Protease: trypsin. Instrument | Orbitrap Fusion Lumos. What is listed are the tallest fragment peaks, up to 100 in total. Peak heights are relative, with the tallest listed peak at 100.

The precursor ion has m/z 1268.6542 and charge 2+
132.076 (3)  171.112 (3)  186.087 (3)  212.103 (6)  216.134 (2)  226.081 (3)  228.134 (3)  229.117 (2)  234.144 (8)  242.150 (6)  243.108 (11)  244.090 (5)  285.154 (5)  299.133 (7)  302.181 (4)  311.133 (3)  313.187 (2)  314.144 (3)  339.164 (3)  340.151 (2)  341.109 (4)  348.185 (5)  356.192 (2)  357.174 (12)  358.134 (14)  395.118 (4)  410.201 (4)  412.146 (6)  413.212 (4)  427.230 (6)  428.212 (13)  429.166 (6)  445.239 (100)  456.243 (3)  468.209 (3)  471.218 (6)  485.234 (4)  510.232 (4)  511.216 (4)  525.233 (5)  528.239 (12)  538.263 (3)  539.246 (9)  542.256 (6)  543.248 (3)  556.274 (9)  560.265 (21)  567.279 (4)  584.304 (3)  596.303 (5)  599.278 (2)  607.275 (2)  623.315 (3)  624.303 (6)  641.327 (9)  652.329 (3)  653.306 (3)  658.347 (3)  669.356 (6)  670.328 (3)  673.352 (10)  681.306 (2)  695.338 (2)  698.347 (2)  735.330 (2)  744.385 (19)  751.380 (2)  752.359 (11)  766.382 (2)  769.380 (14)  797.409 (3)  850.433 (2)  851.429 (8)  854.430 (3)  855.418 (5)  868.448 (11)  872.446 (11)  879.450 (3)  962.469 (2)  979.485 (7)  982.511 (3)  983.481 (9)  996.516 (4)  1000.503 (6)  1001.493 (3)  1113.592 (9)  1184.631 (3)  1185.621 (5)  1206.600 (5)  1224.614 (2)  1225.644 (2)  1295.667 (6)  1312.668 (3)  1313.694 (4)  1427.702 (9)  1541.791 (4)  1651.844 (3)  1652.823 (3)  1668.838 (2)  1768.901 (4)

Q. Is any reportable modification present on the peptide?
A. None to report.

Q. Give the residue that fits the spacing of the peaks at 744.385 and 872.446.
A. A difference of 128.061 is observed; it matches glutamine (Q), residue mass 128.059.

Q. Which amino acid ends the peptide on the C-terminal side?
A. Lysine, written K.

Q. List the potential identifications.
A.
1. VANQDLQVQLDQALQQALDPNSK: 99%

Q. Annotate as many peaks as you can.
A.
171.112	b2
186.087	int. AN
212.103	int. PN
216.134	y2-H2O
228.134	int. QV
229.117	int. DL
234.144	y2
242.150	int. LQ
243.108	int. NQ
244.090	int. QD
285.154	b3
299.133	int. PNS
313.187	int. QAL
314.144	int. ANQ
348.185	y3
356.192	int. QVQ
357.174	int. QDL
358.134	int. NQD
413.212	b4
427.230	y4-H2O
428.212	y4-NH3
445.239	y4
456.243	int. DLQV
471.218	int. NQDL
485.234	int. QDLQ
510.232	b5-H2O
511.216	b5-NH3
528.239	b5
542.256	y5-H2O
560.265	y5
584.304	y11-NH3++
623.315	b6-H2O
624.303	b6-NH3
641.327	b6
673.352	y6
744.385	y7
751.380	b7-H2O
752.359	b7-NH3
769.380	b7
850.433	b8-H2O
851.429	b8-NH3
854.430	y8-H2O
855.418	y8-NH3
868.448	b8
872.446	y8
979.485	b9-NH3
983.481	y9-NH3
996.516	b9
1000.503	y9
1113.592	y10
1184.631	y11
1206.600	b11-H2O
1224.614	b11
1295.667	y12-NH3
1312.668	y12
1427.702	y13
1651.844	y15-NH3
1668.838	y15

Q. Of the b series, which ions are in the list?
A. b2, b3, b4, b5, b6, b7, b8, b9 and b11.

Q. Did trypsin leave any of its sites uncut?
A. No missed sites.

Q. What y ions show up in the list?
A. y2, y3, y4, y5, y6, y7, y8, y9, y10, y11, y12, y13 and y15.